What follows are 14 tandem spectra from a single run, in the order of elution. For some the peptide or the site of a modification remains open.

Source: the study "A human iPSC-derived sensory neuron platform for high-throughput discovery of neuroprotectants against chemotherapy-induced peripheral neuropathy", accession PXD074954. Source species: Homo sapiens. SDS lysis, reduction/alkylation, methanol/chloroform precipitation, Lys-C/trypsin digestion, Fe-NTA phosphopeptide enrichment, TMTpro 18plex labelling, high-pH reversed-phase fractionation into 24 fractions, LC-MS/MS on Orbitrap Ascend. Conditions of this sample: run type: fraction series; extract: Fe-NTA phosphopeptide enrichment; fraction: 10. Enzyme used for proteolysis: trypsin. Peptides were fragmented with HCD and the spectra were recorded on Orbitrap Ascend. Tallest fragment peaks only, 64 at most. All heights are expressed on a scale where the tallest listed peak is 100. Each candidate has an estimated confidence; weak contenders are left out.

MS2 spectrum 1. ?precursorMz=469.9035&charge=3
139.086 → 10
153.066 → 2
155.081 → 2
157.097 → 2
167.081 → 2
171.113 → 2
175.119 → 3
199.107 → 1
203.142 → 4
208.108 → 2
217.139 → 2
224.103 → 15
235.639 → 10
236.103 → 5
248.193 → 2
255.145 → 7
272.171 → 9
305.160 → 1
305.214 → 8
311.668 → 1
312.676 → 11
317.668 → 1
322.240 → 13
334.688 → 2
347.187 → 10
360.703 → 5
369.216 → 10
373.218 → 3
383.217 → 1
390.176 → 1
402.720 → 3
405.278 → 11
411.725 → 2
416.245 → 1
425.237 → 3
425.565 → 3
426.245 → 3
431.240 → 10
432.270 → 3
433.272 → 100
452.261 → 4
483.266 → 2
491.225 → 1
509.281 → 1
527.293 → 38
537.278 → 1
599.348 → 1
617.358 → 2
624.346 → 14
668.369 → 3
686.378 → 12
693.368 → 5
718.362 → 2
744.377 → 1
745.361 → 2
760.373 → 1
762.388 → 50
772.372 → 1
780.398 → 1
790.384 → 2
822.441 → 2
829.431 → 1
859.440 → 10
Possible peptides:
  [+304.2071]-QPSS[+79.9663]PGPTPR (0.98)
Precursor mass error: +0.5 ppm
Bond coverage: 8 of 9
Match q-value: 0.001
Protein match: Alpha-1-syntrophin (SNTA1, Q13424)
Annotated peaks: 175.12 [y1]; 272.17 [y2]; 373.22 [y3]; 235.64 [y4++]; 527.29 [y5]; 624.35 [y6]; 312.68 [y6++]; 433.27 [b1]; 617.36 [b3]; 255.15 [y2-NH3]; 452.26 [y4-H2O]; 509.28 [y5-H2O]; 693.37 [y7-H3PO4]; 347.19 [y7-H3PO4++]; 780.40 [y8-H3PO4]; 599.35 [b3-H2O]; 686.38 [b4-H3PO4]; 405.28 [a1]; 155.08 [internal-PG]; 171.11 [internal-PT-CO]; 199.11 [internal-PT]; 305.21 [intact tag]

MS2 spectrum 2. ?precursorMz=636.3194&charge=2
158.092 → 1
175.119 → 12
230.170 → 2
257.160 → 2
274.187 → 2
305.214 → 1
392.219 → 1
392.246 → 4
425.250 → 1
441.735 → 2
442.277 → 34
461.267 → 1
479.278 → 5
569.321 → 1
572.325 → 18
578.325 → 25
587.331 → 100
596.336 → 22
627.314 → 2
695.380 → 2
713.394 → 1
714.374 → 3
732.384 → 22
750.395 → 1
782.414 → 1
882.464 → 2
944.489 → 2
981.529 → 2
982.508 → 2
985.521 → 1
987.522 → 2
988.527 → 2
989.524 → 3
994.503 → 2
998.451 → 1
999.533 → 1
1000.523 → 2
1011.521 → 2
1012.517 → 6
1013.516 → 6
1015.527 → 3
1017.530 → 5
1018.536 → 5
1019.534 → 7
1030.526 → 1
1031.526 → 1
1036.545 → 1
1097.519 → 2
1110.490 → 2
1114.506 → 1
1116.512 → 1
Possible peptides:
  [+304.2071]-SSPSS[+79.9663]PAVR (0.80)
  [+304.2071]-SS[+79.9663]PSSPAVR (0.10)
  [+304.2071]-SSPS[+79.9663]SPAVR (0.05)
Same sequence; the site is what is uncertain.
Protein match: Trafficking protein particle complex subunit 14 (TRAPPC14, Q8WVR3)
Annotated peaks (best match): 175.12 [y1]; 274.19 [y2]; 442.28 [y4]; 392.25 [b1]; 479.28 [b2]; 998.45 [b7]; 1097.52 [b8]; 158.09 [y1-NH3]; 257.16 [y2-NH3]; 425.25 [y4-NH3]; 695.38 [y7-H3PO4]; 782.41 [y8-H3PO4]; 461.27 [b2-H2O]; 732.38 [b5-H3PO4]; 999.53 [b8-H3PO4]; 587.33 [parent-H3PO4++]; 627.31 [parent-H2O++]; 305.21 [intact tag]

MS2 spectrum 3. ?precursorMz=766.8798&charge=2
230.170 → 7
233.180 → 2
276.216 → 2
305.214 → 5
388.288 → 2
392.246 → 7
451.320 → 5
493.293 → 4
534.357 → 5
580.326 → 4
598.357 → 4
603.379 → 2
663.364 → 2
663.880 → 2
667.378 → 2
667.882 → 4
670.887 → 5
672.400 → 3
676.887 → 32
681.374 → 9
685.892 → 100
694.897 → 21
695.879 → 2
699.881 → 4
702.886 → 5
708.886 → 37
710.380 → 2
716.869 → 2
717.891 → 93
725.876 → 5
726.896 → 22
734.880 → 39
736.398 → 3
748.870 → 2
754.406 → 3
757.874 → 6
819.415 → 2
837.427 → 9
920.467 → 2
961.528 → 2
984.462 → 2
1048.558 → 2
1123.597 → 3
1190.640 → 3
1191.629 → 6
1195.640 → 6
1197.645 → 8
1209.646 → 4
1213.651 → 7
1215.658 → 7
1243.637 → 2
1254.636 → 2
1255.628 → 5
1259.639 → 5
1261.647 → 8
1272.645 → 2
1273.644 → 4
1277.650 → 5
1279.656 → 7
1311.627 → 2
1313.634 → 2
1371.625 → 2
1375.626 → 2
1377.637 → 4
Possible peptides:
  [+304.2071]-STSTSS[+79.9663]M[+15.9949]K[+304.2071] (0.60)
  [+304.2071]-STSTS[+79.9663]SM[+15.9949]K[+304.2071] (0.35)
Same sequence; the site is what is uncertain.
Protein match: Microtubule-associated protein 4 (MAP4, P27816)
Annotated peaks (best match): 451.32 [y1]; 598.36 [y2]; 392.25 [b1]; 493.29 [b2]; 580.33 [b3]; 681.37 [b4]; 534.36 [y2-CH4SO]; 667.38 [y3-H3PO4]; 754.41 [y4-H3PO4]; 663.36 [b4-H2O]; 837.43 [b6-H3PO4]; 984.46 [b7-H3PO4]; 717.89 [parent-H3PO4++]; 734.88 [parent-CH4SO++]; 757.87 [parent-H2O++]; 305.21 [intact tag]

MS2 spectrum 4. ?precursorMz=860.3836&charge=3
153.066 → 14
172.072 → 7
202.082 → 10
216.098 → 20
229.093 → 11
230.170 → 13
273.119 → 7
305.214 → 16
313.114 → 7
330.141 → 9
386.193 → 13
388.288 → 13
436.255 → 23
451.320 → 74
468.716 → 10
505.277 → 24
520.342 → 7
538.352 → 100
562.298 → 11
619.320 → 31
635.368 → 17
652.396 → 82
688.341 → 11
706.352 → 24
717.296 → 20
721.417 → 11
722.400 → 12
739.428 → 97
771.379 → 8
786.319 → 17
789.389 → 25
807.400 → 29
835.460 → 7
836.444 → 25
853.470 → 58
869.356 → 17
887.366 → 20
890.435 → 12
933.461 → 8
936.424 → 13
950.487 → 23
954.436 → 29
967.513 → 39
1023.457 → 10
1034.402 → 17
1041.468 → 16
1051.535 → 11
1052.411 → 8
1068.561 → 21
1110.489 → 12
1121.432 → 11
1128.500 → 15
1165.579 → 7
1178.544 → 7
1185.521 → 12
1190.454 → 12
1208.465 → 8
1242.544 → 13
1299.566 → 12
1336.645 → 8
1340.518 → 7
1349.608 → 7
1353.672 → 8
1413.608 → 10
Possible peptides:
  [+304.2071]-MS[+79.9663]GGSTM[+15.9949]SSGGGNTNNSNSK[+304.2071] (0.99)
Precursor mass error: +0.1 ppm
Bond coverage: 12 of 19
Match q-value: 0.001
Protein match: LIM domain-binding protein 1 (LDB1, Q86U70)
Annotated peaks: 451.32 [y1]; 538.35 [y2]; 652.40 [y3]; 739.43 [y4]; 853.47 [y5]; 967.51 [y6]; 1068.56 [y7]; 1353.67 [y11]; 436.26 [b1]; 717.30 [b4]; 1052.41 [b7]; 1340.52 [b11]; 520.34 [y2-H2O]; 635.37 [y3-NH3]; 721.42 [y4-H2O]; 722.40 [y4-NH3]; 835.46 [y5-H2O]; 836.44 [y5-NH3]; 950.49 [y6-NH3]; 1051.54 [y7-NH3]; 1165.58 [y8-NH3]; 1336.65 [y11-NH3]; 1023.46 [y19-H3PO4++]; 505.28 [b2-H3PO4]; 562.30 [b3-H3PO4]; 619.32 [b4-H3PO4]; 706.35 [b5-H3PO4]; 786.32 [b5-H2O]; 807.40 [b6-H3PO4]; 887.37 [b6-H2O]; 954.44 [b7-H3PO4]; 1034.40 [b7-H2O]; 1041.47 [b8-H3PO4]; 1121.43 [b8-H2O]; 1128.50 [b9-H3PO4]; 1208.47 [b9-H2O]; 1185.52 [b10-H3PO4]; 1242.54 [b11-H3PO4]; 1299.57 [b12-H3PO4]; 1413.61 [b13-H3PO4]; 172.07 [internal-GN]; 202.08 [internal-NS]; 216.10 [internal-NT]; 229.09 [internal-NN]; 273.12 [internal-GNT]; 330.14 [internal-NTN]; 305.21 [intact tag]

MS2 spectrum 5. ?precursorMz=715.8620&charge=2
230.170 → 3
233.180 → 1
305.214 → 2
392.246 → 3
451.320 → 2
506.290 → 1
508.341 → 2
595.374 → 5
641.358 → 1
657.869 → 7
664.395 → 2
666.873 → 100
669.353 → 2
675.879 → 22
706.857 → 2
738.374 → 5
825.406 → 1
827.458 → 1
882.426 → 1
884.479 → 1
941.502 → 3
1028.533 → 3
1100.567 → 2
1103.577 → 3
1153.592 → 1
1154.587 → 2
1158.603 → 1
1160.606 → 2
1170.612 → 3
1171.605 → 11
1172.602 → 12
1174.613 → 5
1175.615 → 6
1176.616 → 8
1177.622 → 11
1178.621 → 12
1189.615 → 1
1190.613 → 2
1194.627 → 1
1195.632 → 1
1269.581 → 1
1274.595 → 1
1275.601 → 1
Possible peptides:
  [+304.2071]-SGGYS[+79.9663]SGK[+304.2071] (0.99)
Precursor mass error: -0.4 ppm
Bond coverage: 6 of 7
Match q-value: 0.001
Protein match: Protein disulfide-isomerase A6 (PDIA6, Q15084)
Annotated peaks: 451.32 [y1]; 508.34 [y2]; 595.37 [y3]; 392.25 [b1]; 506.29 [b3]; 669.35 [b4]; 664.40 [y4-H3PO4]; 827.46 [y5-H3PO4]; 884.48 [y6-H3PO4]; 941.50 [y7-H3PO4]; 738.37 [b5-H3PO4]; 825.41 [b6-H3PO4]; 882.43 [b7-H3PO4]; 641.36 [a4]; 666.87 [parent-H3PO4++]; 706.86 [parent-H2O++]; 305.21 [intact tag]

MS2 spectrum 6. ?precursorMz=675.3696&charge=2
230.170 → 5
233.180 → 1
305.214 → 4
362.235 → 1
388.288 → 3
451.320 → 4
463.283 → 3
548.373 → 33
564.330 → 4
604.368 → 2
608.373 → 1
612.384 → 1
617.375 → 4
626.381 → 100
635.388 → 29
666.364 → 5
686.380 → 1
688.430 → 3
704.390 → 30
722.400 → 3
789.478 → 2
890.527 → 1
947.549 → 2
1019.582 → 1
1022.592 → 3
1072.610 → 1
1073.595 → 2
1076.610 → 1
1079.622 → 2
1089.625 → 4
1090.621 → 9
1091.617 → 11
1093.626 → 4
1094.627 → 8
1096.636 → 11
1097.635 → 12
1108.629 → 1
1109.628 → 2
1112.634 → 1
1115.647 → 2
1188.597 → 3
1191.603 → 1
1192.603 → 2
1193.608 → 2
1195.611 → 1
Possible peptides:
  [+304.2071]-GTTAS[+79.9663]PK[+304.2071] (0.95)
Precursor mass error: -0.2 ppm
Bond coverage: 5 of 6
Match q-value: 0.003
Protein match: MAP7 domain-containing protein 1 (MAP7D1, Q3KQU3)
Annotated peaks: 451.32 [y1]; 548.37 [y2]; 362.24 [b1]; 463.28 [b2]; 564.33 [b3]; 688.43 [y4-H3PO4]; 789.48 [y5-H3PO4]; 890.53 [y6-H3PO4]; 704.39 [b5-H3PO4]; 626.38 [parent-H3PO4++]; 666.36 [parent-H2O++]; 305.21 [intact tag]

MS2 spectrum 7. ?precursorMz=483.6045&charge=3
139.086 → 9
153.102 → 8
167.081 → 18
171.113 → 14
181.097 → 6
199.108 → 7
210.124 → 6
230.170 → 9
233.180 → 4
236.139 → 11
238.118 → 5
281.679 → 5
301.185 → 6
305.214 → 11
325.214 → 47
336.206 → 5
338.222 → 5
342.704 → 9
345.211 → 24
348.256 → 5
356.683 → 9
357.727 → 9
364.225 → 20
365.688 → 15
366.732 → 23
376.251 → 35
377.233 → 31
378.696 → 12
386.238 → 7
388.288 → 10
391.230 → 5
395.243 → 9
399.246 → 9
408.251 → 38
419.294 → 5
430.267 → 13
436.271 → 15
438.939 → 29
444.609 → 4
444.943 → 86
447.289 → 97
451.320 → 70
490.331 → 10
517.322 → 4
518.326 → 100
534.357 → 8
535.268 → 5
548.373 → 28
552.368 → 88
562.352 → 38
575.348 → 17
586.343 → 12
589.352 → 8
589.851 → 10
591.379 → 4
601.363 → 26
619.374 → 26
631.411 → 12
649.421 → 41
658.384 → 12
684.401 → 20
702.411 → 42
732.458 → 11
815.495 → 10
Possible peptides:
  [+304.2071]-AAATT[+79.9663]PTK[+304.2071] (0.98)
Precursor mass error: -1.1 ppm
Bond coverage: 7 of 7
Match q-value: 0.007
Protein match: Synaptopodin (SYNPO, Q8N3V7)
Annotated peaks: 451.32 [y1]; 552.37 [y2]; 649.42 [y3]; 325.21 [y3++]; 376.25 [b1]; 447.29 [b2]; 518.33 [b3]; 619.37 [b4]; 534.36 [y2-H2O]; 631.41 [y3-H2O]; 732.46 [y4-H3PO4]; 366.73 [y4-H3PO4++]; 601.36 [b4-H2O]; 702.41 [b5-H3PO4]; 348.26 [a1]; 419.29 [a2]; 490.33 [a3]; 591.38 [a4]; 171.11 [internal-PT-CO]; 181.10 [internal-PT-H2O]; 199.11 [internal-PT]; 305.21 [intact tag]

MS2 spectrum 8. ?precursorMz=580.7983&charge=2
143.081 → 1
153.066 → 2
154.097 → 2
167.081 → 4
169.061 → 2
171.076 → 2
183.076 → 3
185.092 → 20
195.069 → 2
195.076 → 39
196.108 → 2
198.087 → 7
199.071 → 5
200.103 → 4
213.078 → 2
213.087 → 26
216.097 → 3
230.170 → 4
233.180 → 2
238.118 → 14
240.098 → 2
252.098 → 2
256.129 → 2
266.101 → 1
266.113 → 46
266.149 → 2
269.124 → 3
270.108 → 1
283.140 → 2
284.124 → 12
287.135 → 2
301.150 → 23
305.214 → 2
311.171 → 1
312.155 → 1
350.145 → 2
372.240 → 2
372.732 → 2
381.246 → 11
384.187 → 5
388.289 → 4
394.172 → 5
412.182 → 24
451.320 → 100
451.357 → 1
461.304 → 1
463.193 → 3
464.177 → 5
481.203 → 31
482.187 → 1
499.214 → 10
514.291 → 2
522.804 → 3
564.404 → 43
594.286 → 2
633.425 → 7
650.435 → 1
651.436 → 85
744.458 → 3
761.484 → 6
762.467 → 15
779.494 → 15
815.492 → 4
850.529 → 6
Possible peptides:
  [+42.0106]-S[+79.9663]TAQSLK[+304.2071] (0.70)
  [+42.0106]-ST[+79.9663]AQSLK[+304.2071] (0.30)
Same sequence; the site is what is uncertain.
Protein match: Acylphosphatase-2 (ACYP2, P14621)
Annotated peaks (best match): 451.32 [y1]; 564.40 [y2]; 651.44 [y3]; 779.49 [y4]; 850.53 [y5]; 633.43 [y3-H2O]; 761.48 [y4-H2O]; 762.47 [y4-NH3]; 381.25 [y4-H2O++]; 213.09 [b2-H3PO4]; 284.12 [b3-H3PO4]; 412.18 [b4-H3PO4]; 499.21 [b5-H3PO4]; 198.09 [internal-QS-H2O]; 200.10 [internal-AQ]; 216.10 [internal-QS]; 269.12 [internal-AQS-H2O]; 283.14 [internal-TAQ-H2O]; 287.14 [internal-AQS]; 301.15 [internal-TAQ]; 305.21 [intact tag]

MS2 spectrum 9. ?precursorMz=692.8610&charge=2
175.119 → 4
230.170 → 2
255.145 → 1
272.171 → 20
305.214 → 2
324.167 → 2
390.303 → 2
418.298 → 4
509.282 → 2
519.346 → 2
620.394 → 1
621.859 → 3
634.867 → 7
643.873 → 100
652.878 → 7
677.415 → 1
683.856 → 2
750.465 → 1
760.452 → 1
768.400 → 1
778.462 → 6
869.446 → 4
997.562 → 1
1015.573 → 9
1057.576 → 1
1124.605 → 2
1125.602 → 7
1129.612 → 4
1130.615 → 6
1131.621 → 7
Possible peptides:
  [+304.2071]-LTTGTPAS[+79.9663]PR (0.95)
Precursor mass error: -0.7 ppm
Bond coverage: 7 of 9
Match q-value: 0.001
Protein match: GAS2-like protein 1 (GAS2L1, Q99501)
Annotated peaks: 175.12 [y1]; 272.17 [y2]; 418.30 [b1]; 519.35 [b2]; 620.39 [b3]; 677.42 [b4]; 778.46 [b5]; 255.15 [y2-NH3]; 509.28 [y5-H3PO4]; 768.40 [y8-H3PO4]; 869.45 [y9-H3PO4]; 760.45 [b5-H2O]; 1015.57 [b8-H3PO4]; 390.30 [a1]; 750.47 [a5]; 643.87 [parent-H3PO4++]; 683.86 [parent-H2O++]; 305.21 [intact tag]

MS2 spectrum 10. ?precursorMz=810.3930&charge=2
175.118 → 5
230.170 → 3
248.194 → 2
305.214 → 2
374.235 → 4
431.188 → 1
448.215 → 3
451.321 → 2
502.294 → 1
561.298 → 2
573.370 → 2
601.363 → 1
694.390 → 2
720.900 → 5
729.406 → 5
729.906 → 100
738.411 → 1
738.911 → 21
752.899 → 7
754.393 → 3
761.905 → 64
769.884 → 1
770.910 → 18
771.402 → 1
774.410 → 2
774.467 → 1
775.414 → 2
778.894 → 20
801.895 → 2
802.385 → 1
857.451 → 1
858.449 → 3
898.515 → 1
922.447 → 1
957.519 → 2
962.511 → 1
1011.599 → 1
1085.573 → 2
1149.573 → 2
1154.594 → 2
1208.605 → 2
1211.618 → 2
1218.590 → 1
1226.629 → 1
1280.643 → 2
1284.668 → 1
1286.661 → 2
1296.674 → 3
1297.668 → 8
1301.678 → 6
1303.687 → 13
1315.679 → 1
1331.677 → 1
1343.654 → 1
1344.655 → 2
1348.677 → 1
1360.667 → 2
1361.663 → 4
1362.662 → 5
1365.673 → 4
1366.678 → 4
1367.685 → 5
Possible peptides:
  [+304.2071]-S[+79.9663]QVM[+15.9949]NVIGSER (0.90)
Precursor mass error: +0.2 ppm
Bond coverage: 4 of 10
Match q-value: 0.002
Protein match: Dedicator of cytokinesis protein 1 (DOCK1, Q14185)
Annotated peaks: 175.12 [y1]; 448.22 [y4]; 561.30 [y5]; 774.41 [y7]; 431.19 [y4-NH3]; 857.45 [y8-CH4SO]; 502.29 [b2-H3PO4]; 601.36 [b3-H3PO4]; 801.90 [parent-NH3++]; 305.21 [intact tag]

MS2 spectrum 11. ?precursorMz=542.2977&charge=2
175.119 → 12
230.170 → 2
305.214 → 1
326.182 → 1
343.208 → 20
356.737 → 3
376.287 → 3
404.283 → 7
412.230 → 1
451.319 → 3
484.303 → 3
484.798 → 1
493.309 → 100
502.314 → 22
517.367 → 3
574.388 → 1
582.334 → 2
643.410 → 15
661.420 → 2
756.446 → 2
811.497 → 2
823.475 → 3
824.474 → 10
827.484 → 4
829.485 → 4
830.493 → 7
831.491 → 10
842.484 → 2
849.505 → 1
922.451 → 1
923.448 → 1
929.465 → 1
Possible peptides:
  [+304.2071]-VLGS[+79.9663]PAR (0.95)
Precursor mass error: -0.1 ppm
Bond coverage: 5 of 6
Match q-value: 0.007
Protein match: Non-homologous end joining factor IFFO1 (IFFO1, Q0D2I5)
Annotated peaks: 175.12 [y1]; 343.21 [y3]; 404.28 [b1]; 517.37 [b2]; 574.39 [b3]; 326.18 [y3-NH3]; 412.23 [y4-H3PO4]; 582.33 [y6-H3PO4]; 643.41 [b4-H3PO4]; 811.50 [b6-H3PO4]; 376.29 [a1]; 493.31 [parent-H3PO4++]; 305.21 [intact tag]

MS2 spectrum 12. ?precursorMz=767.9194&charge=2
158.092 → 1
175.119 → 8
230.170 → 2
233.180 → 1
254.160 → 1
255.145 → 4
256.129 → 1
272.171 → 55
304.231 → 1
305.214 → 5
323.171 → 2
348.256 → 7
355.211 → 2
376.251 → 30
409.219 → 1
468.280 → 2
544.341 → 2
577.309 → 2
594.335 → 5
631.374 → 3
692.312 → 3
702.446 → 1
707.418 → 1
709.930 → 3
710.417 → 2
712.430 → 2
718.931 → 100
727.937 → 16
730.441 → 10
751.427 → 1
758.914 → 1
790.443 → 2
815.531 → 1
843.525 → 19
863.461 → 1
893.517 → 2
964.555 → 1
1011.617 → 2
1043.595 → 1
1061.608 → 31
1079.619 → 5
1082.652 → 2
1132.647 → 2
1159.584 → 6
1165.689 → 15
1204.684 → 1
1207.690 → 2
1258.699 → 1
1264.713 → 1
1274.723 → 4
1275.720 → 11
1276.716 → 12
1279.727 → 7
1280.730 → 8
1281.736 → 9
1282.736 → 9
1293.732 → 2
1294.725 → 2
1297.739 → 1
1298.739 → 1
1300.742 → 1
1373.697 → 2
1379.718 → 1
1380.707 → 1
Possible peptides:
  [+304.2071]-APASVLPAAT[+79.9663]PR (0.99)
Precursor mass error: +0.1 ppm
Bond coverage: 9 of 11
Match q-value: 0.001
Protein match: cAMP-dependent protein kinase type II-alpha regulatory subunit (PRKAR2A, P13861)
Annotated peaks: 175.12 [y1]; 272.17 [y2]; 692.31 [y6]; 1159.58 [y11]; 376.25 [b1]; 544.34 [b3]; 631.37 [b4]; 730.44 [b5]; 843.53 [b6]; 1011.62 [b8]; 1082.65 [b9]; 158.09 [y1-NH3]; 254.16 [y2-H2O]; 255.15 [y2-NH3]; 355.21 [y3-H3PO4]; 594.34 [y6-H3PO4]; 707.42 [y7-H3PO4]; 893.52 [y9-H3PO4]; 964.56 [y10-H3PO4]; 1061.61 [y11-H3PO4]; 712.43 [b5-H2O]; 1165.69 [b10-H3PO4]; 348.26 [a1]; 702.45 [a5]; 815.53 [a6]; 718.93 [parent-H3PO4++]; 758.91 [parent-H2O++]; 256.13 [internal-PAS]; 468.28 [internal-PASVL]; 305.21 [intact tag]

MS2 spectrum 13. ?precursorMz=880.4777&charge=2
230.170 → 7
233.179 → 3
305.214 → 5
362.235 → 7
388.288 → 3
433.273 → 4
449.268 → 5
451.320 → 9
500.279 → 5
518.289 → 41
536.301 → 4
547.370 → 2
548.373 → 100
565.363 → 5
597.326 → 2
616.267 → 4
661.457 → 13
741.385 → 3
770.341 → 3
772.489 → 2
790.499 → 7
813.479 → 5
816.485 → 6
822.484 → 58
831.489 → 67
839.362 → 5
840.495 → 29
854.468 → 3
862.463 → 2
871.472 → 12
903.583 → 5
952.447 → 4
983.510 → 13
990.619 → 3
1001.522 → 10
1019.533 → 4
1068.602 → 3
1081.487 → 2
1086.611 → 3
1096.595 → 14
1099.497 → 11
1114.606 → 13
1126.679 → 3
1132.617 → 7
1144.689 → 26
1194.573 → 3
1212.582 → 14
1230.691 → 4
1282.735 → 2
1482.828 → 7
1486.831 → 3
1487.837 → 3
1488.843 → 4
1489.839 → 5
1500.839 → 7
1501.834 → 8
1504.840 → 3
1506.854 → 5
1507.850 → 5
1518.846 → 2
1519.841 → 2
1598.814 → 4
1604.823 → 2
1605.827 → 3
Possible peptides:
  [+304.2071]-GSS[+79.9663]PGSLEIPK[+304.2071] (0.99)
Precursor mass error: -0.3 ppm
Bond coverage: 9 of 10
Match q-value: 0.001
Protein match: Ral GTPase-activating protein subunit alpha-1 (RALGAPA1, Q6GYQ0)
Annotated peaks: 451.32 [y1]; 548.37 [y2]; 661.46 [y3]; 790.50 [y4]; 903.58 [y5]; 990.62 [y6]; 1144.69 [y8]; 362.24 [b1]; 449.27 [b2]; 616.27 [b3]; 770.34 [b5]; 1099.50 [b8]; 1212.58 [b9]; 772.49 [y4-H2O]; 1126.68 [y8-H2O]; 518.29 [b3-H3PO4]; 839.36 [b6-H2O]; 952.45 [b7-H2O]; 1001.52 [b8-H3PO4]; 1081.49 [b8-H2O]; 1114.61 [b9-H3PO4]; 1194.57 [b9-H2O]; 831.49 [parent-H3PO4++]; 871.47 [parent-H2O++]; 597.33 [internal-PGSLEI]; 305.21 [intact tag]

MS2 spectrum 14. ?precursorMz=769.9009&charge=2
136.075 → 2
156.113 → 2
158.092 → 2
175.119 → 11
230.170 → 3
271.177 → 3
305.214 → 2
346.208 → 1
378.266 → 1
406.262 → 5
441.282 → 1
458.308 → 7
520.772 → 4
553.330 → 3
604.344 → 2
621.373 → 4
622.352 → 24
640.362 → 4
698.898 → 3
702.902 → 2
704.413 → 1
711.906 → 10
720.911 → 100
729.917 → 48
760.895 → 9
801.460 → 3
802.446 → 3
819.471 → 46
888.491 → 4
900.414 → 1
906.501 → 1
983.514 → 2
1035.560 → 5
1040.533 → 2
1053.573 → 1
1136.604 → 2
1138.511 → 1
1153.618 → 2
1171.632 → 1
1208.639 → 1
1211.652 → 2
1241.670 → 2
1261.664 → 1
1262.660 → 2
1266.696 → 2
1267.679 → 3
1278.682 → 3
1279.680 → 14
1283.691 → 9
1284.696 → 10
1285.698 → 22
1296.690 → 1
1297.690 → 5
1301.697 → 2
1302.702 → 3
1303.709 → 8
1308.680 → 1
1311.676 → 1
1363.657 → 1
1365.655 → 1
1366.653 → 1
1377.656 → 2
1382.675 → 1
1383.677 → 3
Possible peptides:
  [+304.2071]-TFS[+79.9663]PTYGLLR (0.99)
Precursor mass error: +0.4 ppm
Bond coverage: 7 of 9
Protein match: Synemin (SYNM, O15061)
Annotated peaks: 175.12 [y1]; 458.31 [y4]; 621.37 [y5]; 819.47 [y7]; 406.26 [b1]; 553.33 [b2]; 1138.51 [b7]; 158.09 [y1-NH3]; 271.18 [y2-NH3]; 441.28 [y4-NH3]; 604.34 [y5-NH3]; 704.41 [y6-H2O]; 801.46 [y7-H2O]; 802.45 [y7-NH3]; 888.49 [y8-H3PO4]; 1035.56 [y9-H3PO4]; 622.35 [b3-H3PO4]; 900.41 [b5-H2O]; 983.51 [b6-H3PO4]; 1040.53 [b7-H3PO4]; 1153.62 [b8-H3PO4]; 1266.70 [b9-H3PO4]; 378.27 [a1]; 720.91 [parent-H3PO4++]; 760.90 [parent-H2O++]; 136.08 [immonium Y]; 305.21 [intact tag]